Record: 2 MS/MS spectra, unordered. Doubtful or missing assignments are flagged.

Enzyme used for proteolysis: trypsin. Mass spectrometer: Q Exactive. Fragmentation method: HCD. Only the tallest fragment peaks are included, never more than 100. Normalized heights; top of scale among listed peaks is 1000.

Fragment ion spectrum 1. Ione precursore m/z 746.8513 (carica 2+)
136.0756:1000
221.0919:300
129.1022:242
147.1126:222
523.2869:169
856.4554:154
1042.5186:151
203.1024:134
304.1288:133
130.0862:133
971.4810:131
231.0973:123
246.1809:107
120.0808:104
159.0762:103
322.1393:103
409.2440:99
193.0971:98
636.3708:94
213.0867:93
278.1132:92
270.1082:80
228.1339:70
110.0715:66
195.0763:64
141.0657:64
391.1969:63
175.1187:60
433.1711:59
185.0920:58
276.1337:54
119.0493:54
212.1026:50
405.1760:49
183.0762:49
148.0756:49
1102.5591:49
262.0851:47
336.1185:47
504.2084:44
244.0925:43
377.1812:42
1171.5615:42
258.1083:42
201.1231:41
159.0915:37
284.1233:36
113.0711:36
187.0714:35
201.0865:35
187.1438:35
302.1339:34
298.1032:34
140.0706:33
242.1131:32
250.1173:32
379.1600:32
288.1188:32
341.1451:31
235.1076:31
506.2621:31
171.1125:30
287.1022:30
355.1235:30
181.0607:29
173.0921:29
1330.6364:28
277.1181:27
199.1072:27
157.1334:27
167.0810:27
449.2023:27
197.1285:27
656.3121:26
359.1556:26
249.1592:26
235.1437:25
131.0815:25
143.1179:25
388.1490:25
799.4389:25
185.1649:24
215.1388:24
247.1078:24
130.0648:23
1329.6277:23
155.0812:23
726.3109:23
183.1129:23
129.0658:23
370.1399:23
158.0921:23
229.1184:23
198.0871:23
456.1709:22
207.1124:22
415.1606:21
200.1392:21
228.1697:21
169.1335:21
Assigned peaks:
147.1126 → y1
246.1809 → y2
409.2440 → y3
523.2869 → y4
636.3708 → y5
799.4389 → y6
856.4554 → y7
971.4810 → y8
1042.5186 → y9
1171.5615 → y10
1329.6277 → y12
221.0919 → b2
322.1393 → b3
129.1022 → y1-H2O
130.0862 → y1-NH3
228.1697 → y2-H2O
506.2621 → y4-NH3
656.3121 → y12-H2O²⁺
304.1288 → b3-H2O
433.1711 → b4-H2O
504.2084 → b5-H2O
193.0971 → a2
131.0815 → internal-GT-CO
141.0657 → internal-GT-H2O
159.0762 → internal-GT
173.0921 → internal-EA-CO
183.0762 → internal-EA-H2O
187.0714 → internal-AD
200.1392 → internal-IN-CO
201.0865 → internal-EA
203.1024 → internal-TE-CO
213.0867 → internal-TE-H2O
228.1339 → internal-IN
231.0973 → internal-TE
244.0925 → internal-ADG
250.1173 → internal-NY-CO
270.1082 → internal-GTE-H2O
278.1132 → internal-NY
284.1233 → internal-TEA-H2O
288.1188 → internal-GTE
302.1339 → internal-TEA
336.1185 → internal-DGY
359.1556 → internal-GTEA
377.1812 → internal-NYV
391.1969 → internal-YIN
449.2023 → internal-DGYI
136.0756 → Y immonium
1330.6364 → y12 13C
Matches:
1) YGTEADGYINYVK (more likely than not, 75%)

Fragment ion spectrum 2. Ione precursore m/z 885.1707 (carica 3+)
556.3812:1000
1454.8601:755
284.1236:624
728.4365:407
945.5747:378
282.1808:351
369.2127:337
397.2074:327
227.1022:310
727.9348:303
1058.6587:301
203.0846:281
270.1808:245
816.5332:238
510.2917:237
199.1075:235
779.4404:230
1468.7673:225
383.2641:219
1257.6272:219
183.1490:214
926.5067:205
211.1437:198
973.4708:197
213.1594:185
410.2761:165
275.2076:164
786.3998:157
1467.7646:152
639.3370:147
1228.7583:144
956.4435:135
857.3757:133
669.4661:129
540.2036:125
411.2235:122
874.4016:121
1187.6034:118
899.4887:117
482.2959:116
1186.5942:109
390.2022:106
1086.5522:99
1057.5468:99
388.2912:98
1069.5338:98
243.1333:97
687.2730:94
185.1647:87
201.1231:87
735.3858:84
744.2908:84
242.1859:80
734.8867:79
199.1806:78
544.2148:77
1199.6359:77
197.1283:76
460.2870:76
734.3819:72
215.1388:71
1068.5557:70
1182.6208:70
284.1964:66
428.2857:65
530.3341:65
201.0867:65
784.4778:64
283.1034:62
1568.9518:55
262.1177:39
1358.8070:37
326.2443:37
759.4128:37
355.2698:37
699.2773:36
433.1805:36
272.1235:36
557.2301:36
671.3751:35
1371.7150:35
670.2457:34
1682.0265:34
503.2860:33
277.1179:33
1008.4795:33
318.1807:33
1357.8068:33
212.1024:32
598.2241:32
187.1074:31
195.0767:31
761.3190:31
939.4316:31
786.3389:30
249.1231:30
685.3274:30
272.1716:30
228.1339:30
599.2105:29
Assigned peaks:
275.2076 → y2
388.2912 → y3
556.3812 → y5
669.4661 → y6
816.5332 → y7
945.5747 → y8
1058.6587 → y9
1228.7583 → y11
1357.8068 → y12
1454.8601 → y13
727.9348 → y13²⁺
784.4778 → y14²⁺
272.1235 → b3
557.2301 → b6
761.3190 → b8
874.4016 → b9
973.4708 → b10
1086.5522 → b11
1199.6359 → b12
270.1808 → y5-NH3²⁺
540.2036 → b6-NH3
687.2730 → b7-NH3
744.2908 → b8-NH3
857.3757 → b9-NH3
956.4435 → b10-NH3
1069.5338 → b11-NH3
1182.6208 → b12-NH3
282.1808 → internal-IPA
284.1236 → internal-PEG
284.1964 → internal-GLI
318.1807 → internal-FGL
326.2443 → internal-LVL
383.2641 → internal-GLVL
390.2022 → internal-IEF
397.2074 → internal-IPEG
410.2761 → internal-PAIK
433.1805 → internal-GNNF
503.2860 → internal-LIEF
510.2917 → internal-PEGLI
639.3370 → internal-PEGLIE
728.4365 → y13²⁺ 13C
1358.8070 → y12 13C
Matches:
1) AAEGNNFGLVLIPEGLIEFIPAIKK (more likely than not, 75%)